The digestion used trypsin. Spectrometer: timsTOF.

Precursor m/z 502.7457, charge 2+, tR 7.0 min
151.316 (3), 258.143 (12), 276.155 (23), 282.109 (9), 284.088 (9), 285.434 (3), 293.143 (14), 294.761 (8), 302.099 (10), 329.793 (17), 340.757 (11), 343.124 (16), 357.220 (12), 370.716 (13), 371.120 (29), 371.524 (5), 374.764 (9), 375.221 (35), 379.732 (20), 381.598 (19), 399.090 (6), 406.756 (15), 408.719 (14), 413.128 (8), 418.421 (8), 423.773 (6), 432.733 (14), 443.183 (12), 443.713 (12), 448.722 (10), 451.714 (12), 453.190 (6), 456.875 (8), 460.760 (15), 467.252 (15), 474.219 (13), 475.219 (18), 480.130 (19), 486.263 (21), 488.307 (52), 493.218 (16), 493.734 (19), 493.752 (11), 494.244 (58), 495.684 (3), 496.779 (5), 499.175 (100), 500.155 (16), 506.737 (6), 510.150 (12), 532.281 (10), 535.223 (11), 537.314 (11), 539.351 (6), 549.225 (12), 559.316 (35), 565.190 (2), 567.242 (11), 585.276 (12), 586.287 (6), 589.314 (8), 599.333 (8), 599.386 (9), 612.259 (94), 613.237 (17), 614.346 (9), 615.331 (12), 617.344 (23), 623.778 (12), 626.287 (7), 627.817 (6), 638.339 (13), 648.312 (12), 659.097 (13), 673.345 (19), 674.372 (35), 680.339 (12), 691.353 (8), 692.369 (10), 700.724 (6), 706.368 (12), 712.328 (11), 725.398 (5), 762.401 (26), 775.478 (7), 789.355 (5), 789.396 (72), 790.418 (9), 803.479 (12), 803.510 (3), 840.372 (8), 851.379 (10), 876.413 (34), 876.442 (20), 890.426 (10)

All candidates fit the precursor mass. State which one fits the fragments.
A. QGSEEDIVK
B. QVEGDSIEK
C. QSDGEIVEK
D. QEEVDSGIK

Option C: QSDGEIVEK. Matches among the b and y ions: 1 for A, 3 for B, 7 for C and 1 for D.

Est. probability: 99%
Fragment annotation: y2-H2O (258.14); y2 (276.16); internal DGE-H2O (284.09); internal DGE (302.10); y3-H2O (357.22); b4-NH3 (371.12); y3 (375.22); y4 (488.31); parent-H2O 2+ (493.73); b5-H2O (499.18); b5-NH3 (500.16); y5-H2O (599.33); b6-H2O (612.26); b6-NH3 (613.24); y5 (617.34); y6 (674.37); y7 (789.40); b8-H2O (840.37); y8 (876.44)